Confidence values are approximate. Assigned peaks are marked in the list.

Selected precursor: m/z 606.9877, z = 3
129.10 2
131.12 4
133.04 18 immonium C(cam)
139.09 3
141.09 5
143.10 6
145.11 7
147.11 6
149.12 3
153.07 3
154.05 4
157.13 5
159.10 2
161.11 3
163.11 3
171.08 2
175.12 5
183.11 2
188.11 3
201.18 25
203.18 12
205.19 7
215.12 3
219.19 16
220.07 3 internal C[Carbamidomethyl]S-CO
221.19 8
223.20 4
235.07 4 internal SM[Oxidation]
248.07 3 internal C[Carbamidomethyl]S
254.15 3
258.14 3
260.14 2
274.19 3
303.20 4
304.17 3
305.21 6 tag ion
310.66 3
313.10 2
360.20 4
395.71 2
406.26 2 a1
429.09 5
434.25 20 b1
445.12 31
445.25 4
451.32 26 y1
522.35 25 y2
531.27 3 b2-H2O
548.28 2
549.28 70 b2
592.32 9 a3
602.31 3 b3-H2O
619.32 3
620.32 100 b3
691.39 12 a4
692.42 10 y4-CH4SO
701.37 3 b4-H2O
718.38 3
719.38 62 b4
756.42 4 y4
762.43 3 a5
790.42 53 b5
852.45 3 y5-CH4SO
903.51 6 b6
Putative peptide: [iTRAQ8plex]-EDAVALC[Carbamidomethyl]SM[Oxidation]AK[iTRAQ8plex], 99%
Mods: an iTRAQ 8-plex tag on the N-terminus, carbamidomethylation on C7, oxidation on M9 and an iTRAQ 8-plex tag on K11
Error: -3.5 ppm
Explained intensity: 67%
Bonds covered: 9 of 10
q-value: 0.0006
Neutral mass: 1817.941 Da
Stretches of unproven order: S8-M9

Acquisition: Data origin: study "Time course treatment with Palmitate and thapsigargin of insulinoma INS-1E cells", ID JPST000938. Sample: Rattus rattus. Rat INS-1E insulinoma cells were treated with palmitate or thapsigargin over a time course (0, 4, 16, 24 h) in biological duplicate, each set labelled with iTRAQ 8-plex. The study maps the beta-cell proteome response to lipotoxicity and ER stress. Conditions of this sample: material: INS-1E insulinoma cells; strain: INS-1E. Digestion of the proteins employed trypsin. MS/MS on LTQ Orbitrap Velos, fragmentation by HCD.